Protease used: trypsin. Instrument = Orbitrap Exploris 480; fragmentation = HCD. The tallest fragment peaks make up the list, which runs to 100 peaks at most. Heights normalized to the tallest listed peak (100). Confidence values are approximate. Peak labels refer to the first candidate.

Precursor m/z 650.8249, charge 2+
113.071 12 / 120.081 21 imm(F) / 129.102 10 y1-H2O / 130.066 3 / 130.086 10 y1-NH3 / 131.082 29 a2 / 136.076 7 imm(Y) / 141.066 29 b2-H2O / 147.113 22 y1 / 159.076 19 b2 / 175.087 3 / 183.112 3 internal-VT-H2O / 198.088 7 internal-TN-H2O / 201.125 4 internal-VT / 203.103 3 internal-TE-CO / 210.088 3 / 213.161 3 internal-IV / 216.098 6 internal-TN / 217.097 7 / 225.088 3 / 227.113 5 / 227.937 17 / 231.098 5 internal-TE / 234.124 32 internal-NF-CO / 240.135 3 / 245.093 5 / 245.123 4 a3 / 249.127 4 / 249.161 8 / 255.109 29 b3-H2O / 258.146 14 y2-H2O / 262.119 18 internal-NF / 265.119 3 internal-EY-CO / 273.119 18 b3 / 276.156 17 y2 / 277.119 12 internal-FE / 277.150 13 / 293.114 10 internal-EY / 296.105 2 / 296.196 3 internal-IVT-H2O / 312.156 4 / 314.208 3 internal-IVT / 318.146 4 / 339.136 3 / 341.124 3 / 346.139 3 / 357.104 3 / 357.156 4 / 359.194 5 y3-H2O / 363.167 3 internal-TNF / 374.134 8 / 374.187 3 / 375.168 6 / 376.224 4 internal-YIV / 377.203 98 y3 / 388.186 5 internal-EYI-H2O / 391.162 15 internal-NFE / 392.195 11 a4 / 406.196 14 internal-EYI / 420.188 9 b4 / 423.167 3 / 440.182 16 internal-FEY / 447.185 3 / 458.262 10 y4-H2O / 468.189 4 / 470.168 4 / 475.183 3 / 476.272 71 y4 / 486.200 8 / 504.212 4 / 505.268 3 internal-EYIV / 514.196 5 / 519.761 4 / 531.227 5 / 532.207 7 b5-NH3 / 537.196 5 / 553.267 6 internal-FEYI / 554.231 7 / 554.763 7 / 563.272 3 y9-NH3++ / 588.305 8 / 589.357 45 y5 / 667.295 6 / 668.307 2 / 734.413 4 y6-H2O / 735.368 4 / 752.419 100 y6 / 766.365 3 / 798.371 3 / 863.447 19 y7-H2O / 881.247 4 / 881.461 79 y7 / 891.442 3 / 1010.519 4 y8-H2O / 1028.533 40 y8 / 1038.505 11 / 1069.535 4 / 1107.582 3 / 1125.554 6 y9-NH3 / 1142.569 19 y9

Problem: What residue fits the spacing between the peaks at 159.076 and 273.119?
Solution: With a residue mass of 114.043, asparagine (N) matches the gap of 114.043.

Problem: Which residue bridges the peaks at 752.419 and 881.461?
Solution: Delta = 129.042; match: glutamate (E) (residue mass 129.043).

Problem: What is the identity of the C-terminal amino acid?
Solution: Lysine, symbol K.

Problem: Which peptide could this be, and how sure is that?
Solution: GTNFEYIVTEK - confident, 99%